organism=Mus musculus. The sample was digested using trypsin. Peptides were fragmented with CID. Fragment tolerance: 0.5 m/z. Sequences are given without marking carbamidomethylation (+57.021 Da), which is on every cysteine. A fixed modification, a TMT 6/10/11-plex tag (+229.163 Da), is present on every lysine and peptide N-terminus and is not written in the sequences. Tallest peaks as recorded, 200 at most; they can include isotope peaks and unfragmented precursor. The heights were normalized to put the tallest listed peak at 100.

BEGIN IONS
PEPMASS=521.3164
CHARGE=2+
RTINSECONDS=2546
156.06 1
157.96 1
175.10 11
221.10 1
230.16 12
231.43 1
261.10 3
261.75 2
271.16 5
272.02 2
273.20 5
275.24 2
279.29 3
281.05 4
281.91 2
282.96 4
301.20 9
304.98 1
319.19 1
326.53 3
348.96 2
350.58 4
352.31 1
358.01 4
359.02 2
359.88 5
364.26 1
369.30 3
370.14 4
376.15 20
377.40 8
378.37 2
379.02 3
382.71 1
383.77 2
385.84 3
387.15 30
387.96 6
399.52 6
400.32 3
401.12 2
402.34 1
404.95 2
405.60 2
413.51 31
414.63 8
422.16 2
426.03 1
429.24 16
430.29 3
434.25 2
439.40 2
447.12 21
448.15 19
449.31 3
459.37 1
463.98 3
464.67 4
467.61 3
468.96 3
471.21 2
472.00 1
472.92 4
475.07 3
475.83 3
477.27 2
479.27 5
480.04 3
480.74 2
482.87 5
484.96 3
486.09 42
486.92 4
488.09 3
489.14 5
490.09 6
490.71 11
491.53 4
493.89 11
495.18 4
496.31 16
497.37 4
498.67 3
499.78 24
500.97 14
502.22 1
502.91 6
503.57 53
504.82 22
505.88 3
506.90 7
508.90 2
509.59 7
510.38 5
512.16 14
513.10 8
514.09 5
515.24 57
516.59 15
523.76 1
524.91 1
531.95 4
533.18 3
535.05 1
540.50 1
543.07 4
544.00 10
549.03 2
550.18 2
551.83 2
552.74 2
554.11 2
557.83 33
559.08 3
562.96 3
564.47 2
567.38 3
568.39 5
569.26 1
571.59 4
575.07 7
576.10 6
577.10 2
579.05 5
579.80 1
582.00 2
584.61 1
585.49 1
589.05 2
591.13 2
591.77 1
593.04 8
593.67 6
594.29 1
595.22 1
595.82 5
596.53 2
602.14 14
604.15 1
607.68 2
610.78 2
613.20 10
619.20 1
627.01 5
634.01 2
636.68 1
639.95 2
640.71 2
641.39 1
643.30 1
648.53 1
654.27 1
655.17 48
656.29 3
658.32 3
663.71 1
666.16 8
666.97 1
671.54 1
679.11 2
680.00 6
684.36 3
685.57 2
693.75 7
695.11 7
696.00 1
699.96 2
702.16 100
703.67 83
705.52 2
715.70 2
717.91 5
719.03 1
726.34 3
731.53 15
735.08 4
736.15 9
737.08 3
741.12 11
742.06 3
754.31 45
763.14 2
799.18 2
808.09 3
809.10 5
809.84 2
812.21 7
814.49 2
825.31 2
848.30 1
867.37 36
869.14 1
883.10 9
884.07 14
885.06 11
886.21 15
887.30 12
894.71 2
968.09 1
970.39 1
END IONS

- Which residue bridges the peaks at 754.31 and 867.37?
  Measured gap 113.06 versus residue mass 113.08: a match to leucine or isoleucine (L/I).

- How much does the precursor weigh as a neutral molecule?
  Take the m/z, subtract 1.00728, multiply what remains by 2, and you get 1040.618 Da.

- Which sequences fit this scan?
  AGAPEVIR
Confidence: 0.99

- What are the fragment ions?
  175.10 (y(1)) | 387.15 (y(3)) | 613.20 (y(5)) | 684.36 (y(6)) | 741.12 (y(7)) | 301.20 (b(1)) | 429.24 (b(3)) | 655.17 (b(5)) | 754.31 (b(6)) | 867.37 (b(7)) | 273.20 (a(1)) | 512.16 (parent-18^2) | 387.96 (y(3) isotope) | 430.29 (b(3) isotope) | 656.29 (b(5) isotope) | 742.06 (y(7) isotope)

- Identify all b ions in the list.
  b1, b3, b5, b6 and b7.